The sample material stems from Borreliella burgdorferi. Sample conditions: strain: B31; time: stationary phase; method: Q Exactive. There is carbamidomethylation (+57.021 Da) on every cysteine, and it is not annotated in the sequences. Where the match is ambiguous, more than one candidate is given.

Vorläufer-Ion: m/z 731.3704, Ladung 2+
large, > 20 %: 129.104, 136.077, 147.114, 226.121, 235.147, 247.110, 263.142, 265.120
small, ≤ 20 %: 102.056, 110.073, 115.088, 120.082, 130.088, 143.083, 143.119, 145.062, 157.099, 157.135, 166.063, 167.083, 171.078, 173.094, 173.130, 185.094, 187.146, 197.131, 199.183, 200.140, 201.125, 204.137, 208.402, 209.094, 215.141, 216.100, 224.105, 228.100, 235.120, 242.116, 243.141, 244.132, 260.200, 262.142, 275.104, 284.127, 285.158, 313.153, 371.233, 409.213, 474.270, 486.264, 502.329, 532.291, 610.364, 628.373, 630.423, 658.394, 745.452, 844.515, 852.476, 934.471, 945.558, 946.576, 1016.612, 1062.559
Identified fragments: none
What it could be: no peptide assigned
Precursor neutral mass: 1460.726 Da